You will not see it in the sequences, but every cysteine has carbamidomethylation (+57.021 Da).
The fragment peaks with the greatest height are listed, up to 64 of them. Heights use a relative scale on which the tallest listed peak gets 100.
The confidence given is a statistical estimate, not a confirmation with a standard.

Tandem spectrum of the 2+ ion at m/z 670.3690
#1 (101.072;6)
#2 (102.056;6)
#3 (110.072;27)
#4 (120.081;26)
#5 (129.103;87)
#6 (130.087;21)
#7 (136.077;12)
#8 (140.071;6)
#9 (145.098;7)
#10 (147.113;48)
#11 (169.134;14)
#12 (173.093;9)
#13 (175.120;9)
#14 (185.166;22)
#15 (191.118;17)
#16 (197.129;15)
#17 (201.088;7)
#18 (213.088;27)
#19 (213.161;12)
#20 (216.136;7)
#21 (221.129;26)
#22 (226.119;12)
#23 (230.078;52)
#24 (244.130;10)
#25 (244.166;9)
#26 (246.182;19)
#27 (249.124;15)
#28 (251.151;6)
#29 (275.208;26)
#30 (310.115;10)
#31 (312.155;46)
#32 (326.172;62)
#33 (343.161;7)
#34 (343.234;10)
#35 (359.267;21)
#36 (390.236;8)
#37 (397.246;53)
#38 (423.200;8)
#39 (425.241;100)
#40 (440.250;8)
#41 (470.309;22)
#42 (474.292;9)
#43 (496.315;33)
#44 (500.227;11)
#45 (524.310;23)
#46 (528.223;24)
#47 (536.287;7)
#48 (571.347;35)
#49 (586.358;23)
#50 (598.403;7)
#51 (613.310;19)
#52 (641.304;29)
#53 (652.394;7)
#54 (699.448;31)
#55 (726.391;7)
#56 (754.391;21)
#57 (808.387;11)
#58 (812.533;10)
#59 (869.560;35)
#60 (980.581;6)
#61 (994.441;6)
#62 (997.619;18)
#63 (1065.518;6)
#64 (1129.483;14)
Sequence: AFGDHILPVDKK (confident, 99%)
Mods: none
Elemental formula: C62H98N16O17
Error: -4.6 ppm
Bonds covered: 6 of 11
Protein match: Small ribosomal subunit protein mS45 (mrps35, Q7SHB2)
Protein positions: 232-243
Ions assigned: 110.07: imm H, 120.08: imm F, 129.10: y1-H2O, 130.09: y1-NH3, 147.11: y1, 191.12: a2, 275.21: y2, 310.12: GDH internal, 312.16: b6-H2O++, 390.24: y3, 423.20: GDHI internal, 425.24: LPVD internal, 440.25: PVDK internal, 500.23: a5, 528.22: b5, 586.36: y5, 613.31: a6, 641.30: b6, 699.45: y6, 726.39: a7, 754.39: b7, 812.53: y7

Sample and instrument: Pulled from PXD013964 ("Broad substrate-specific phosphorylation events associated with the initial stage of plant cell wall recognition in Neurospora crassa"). The sample was sourced from Neurospora crassa. Sample details: strain: FGSC 2489; genotype: wild type; medium: Vogel's salts, pre-grown on 2% sucrose; treatment: D-xylose; dose: 2 mM; time: 2 minute. Cleaved with trypsin. Instrument for these spectra: Q Exactive.